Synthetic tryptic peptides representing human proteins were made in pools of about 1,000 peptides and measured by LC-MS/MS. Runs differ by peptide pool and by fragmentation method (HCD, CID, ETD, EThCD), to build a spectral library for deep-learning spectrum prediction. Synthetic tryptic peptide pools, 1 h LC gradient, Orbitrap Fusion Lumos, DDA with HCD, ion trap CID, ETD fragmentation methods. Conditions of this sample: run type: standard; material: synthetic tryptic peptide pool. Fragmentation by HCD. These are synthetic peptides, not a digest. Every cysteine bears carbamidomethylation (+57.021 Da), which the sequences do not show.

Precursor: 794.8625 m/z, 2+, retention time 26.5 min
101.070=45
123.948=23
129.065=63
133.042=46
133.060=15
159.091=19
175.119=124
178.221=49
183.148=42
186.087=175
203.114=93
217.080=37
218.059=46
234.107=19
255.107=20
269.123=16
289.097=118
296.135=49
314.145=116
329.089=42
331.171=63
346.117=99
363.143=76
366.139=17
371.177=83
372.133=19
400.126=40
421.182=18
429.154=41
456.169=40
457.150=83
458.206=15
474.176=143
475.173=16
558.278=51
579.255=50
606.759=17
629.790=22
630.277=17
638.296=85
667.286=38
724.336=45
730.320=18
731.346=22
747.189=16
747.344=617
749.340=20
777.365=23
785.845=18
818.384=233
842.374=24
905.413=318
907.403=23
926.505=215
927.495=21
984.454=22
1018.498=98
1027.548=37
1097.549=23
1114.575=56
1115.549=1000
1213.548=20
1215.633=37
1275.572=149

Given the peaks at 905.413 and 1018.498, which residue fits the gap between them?
Observed difference: 113.085. Matching residue: leucine or isoleucine (L/I). Residue mass: 113.084.

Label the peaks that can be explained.
ion	m/z
y1	175.12
y3	421.18
y5	579.26
y7	747.34
y8	818.38
y9	905.41
y10	1018.50
y11	1115.55
y11^2	558.28
y12	1275.57
y12^2	638.30
b2	129.07
b3	186.09
b4	314.15
b5	474.18
b9	842.37
y7-NH3	730.32
y11-H2O	1097.55
b4-H2O	296.14
b5-H2O	456.17
b5-NH3	457.15
b7-NH3	667.29
a2	101.07
QC internal	289.10
GQC internal	346.12
CPL internal	371.18
CPLS internal	458.21
imm(C(cam))	133.04
b5 M+1	475.17

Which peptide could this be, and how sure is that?
1. GAGQCPLSAPAGTMDR (prob. 99%)

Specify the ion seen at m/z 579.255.
m/z 579.255 is labelled y5, which refers to the last 5 residues (GTMDR), charge 1+.

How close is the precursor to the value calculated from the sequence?
The deviation from the calculated m/z of 794.8640 is -1.8 ppm.